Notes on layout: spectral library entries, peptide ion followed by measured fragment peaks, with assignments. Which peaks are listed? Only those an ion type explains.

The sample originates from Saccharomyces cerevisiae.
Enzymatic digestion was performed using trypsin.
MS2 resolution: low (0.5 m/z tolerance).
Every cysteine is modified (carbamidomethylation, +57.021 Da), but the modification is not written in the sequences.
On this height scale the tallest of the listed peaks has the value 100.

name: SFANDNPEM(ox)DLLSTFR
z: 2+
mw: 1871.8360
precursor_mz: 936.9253
mzs: [306.18,322.23,420.22,423.27,510.31,518.23,535.25,623.39,631.27,632.26,649.30,650.30,669.86,729.31,736.47,775.40,784.40,819.91,998.54,1127.56,1224.65]
intensities: [6,22,24,17,100,12,41,34,9,9,42,17,8,9,10,7,44,14,6,8,8]
ann: ["b3","y2","b4","y3","y4","b5-NH3","b5","y5","b6-H2O","b6-NH3","b6","b6 13C","y11++","b7-NH3","y6","y13-H2O++","y13++","y14++","y8","y9","y10"]
Assignment confidence: 99%

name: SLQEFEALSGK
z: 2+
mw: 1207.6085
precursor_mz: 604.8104
mzs: [291.21,311.20,329.22,404.29,458.27,475.32,476.33,504.79,577.33,588.30,717.36,751.44,752.44,787.40,805.41,863.47,880.48,881.48,990.53,1008.54,1009.55]
intensities: [28,12,37,24,15,66,7,82,6,11,9,100,18,8,8,8,70,15,7,90,22]
ann: ["y3","b3-H2O","b3","y4","b4","y5","y5 13C","y9++","a5","b5-NH3","b6-NH3","y7","y7 13C","b7-H2O","b7","y8-NH3","y8","y8 13C","y9-H2O","y9","y9 13C"]
Assignment confidence: 99%